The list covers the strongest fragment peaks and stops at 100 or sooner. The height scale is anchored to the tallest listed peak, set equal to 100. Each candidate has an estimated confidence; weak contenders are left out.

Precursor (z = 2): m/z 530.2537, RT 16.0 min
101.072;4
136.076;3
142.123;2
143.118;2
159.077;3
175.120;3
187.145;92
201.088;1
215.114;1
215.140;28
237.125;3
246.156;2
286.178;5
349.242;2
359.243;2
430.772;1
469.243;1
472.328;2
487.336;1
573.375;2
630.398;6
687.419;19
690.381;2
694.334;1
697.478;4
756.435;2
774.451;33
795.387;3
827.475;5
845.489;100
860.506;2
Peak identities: 175.120 is y1, 694.334 is y5, 795.387 is y6, 237.125 is a2, 101.072 is imm Q, 136.076 is imm Y
Ranked matches:
  TYTMQPYR 0.90
Modifications: none; Monoisotopic mass: 1058.4855 Da; Mass error: +6.9 ppm; Backbone bonds with an ion: 3 of 7; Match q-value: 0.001; From protein: Peptide chain release factor 2 (prfB, A0A4P6HL41); Measured neutral mass: 1058.493 Da
Apparently also in the isolation window: TIASGGTIIAR (2+), giving 215.140 is b2, 246.156 is y2, 286.178 is b3, 359.243 is y3, 472.328 is y4, 573.375 is y5, 687.419 is y7, 774.451 is y8, 845.489 is y9

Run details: Conditions of this sample: material: cells; genotype: wild type; treatment: electron donor: ethanol; dose: 20 mM; medium: sulfate basal medium with cobalt and vitamin B12; time: mid-exponential phase. The protease here was trypsin. Peptides were fragmented with HCD and the spectra were recorded on Orbitrap Exploris 480.